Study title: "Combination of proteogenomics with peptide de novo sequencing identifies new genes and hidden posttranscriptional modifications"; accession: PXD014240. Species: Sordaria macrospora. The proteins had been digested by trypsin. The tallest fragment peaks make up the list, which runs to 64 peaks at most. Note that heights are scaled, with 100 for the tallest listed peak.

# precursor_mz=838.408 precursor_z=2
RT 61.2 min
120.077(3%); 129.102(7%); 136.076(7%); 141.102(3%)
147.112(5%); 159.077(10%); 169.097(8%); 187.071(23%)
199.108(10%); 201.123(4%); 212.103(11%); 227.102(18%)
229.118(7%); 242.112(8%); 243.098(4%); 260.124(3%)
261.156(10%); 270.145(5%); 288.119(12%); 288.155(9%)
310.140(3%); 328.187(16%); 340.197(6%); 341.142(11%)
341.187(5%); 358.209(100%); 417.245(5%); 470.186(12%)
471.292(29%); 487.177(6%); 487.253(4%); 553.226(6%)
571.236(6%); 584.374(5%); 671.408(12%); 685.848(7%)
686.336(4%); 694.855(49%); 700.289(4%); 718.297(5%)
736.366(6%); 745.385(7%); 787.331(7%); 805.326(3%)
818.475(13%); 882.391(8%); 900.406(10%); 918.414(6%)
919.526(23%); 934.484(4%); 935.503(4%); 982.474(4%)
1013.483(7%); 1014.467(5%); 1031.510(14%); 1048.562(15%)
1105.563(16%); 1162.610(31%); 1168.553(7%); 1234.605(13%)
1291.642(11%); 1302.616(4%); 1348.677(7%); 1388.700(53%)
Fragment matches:
129.102 → y(1)-18
147.112 → y(1)
159.077 → a(2)
187.071 → b(2)
199.108 → TP internal
201.123 → SI internal
212.103 → PN internal
227.102 → PE internal
260.124 → a(3)
261.156 → y(2)
270.145 → ATP internal
288.119 → b(3)
340.197 → y(3)-18
341.142 → PEN internal
341.187 → y(3)-17
358.209 → y(3)
470.186 → PENE internal
471.292 → y(4)
571.236 → PENET internal
584.374 → y(5)
671.408 → y(6)
685.848 → y(12)-18^2+
686.336 → y(12)-17^2+
694.855 → y(12)^2+
736.366 → y(13)-18^2+
745.385 → y(13)^2+
818.475 → y(7)
919.526 → y(8)
1048.562 → y(9)
1162.610 → y(10)
1291.642 → y(11)
1388.700 → y(12)
Putative IDs:
  N[Deamidated]ATPENETFSILPNK (prob. 90%)
Modifications: deamidation on N1; Theoretical neutral mass: 1674.8101 Da; Share of listed intensity explained: 71%; Cleavages seen: 13 of 14; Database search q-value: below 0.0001; Species: Sordaria macrospora